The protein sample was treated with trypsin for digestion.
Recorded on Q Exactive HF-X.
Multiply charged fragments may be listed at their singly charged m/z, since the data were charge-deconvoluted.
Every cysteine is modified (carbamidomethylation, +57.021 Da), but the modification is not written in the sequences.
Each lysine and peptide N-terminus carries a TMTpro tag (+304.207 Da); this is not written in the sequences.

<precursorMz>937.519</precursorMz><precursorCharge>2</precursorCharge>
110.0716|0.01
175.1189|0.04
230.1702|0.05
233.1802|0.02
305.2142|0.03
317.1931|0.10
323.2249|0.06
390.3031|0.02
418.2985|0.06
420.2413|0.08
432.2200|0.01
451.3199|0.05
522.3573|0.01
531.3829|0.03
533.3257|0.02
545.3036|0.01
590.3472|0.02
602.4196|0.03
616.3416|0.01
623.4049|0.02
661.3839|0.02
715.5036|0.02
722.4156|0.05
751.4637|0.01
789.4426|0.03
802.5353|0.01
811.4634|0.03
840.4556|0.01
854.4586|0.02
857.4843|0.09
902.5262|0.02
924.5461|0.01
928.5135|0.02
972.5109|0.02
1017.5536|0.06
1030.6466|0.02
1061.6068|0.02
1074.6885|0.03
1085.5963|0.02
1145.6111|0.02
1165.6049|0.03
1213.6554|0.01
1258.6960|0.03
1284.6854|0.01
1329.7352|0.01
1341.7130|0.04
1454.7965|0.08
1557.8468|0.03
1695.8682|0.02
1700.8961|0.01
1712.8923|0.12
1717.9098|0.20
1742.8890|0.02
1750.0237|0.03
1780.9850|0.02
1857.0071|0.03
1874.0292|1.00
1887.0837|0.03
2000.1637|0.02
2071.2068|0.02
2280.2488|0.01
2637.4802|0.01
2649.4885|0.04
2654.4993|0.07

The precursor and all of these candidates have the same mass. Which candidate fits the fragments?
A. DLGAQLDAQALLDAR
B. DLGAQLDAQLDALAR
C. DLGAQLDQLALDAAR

C, DLGAQLDQLALDAAR. Ion matches (b and y): 15 for A, 17 for B and 23 for C.

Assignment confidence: 99%
Peak labels: 175.1189 y1, 305.2142 cleaved tag, 317.1931 y3, 420.2413 b1, 432.2200 y4, 533.3257 b2, 545.3036 y5, 590.3472 b3, 616.3416 y6, 661.3839 b4, 789.4426 b5, 840.4556 y8-17, 857.4843 y8, 902.5262 b6, 928.5135 precursor-18^2, 972.5109 y9, 1017.5536 b7, 1085.5963 y10, 1145.6111 b8, 1213.6554 y11, 1258.6960 b9, 1284.6854 y12, 1329.7352 b10, 1341.7130 y13, 1454.7965 y14, 1557.8468 b12, 1874.0292 precursor